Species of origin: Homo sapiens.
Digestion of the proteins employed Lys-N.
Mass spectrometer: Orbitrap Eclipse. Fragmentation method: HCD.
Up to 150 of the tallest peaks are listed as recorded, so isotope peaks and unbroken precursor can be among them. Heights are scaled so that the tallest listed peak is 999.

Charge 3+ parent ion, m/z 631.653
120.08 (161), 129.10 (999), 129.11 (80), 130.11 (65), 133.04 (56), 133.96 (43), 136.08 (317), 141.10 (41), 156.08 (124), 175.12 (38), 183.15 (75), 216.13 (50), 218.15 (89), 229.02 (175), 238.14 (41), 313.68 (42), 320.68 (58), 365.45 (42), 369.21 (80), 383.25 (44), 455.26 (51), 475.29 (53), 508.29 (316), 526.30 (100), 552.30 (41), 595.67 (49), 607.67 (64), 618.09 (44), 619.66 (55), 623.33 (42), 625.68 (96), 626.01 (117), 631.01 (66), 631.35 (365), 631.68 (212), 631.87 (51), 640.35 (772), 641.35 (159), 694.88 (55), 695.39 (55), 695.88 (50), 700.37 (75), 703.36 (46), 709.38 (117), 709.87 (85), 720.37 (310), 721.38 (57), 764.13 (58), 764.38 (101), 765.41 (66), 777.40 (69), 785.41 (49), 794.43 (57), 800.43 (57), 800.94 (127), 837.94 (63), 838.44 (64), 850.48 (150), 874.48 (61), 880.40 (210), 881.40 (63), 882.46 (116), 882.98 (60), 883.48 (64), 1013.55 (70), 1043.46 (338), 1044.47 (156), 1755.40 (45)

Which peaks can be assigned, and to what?
129.11 = a1; 133.04 = C(cam) immonium; 136.08 = Y immonium; 320.68 = b6 2+; 369.21 = b7 2+; 455.26 = b4; 508.29 = y4; 526.30 = b5; 623.33 = y5; 640.35 = b6; 641.35 = b6 iso1; 720.37 = y6; 850.48 = b8; 880.40 = y7; 881.40 = y7 iso1; 1013.55 = b9; 1043.46 = y8; 1044.47 = y8 iso1

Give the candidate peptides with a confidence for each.
RNALANPLYC[+57.0215]PDYRIG
Chance of being right: 99%
Could also be: none in contention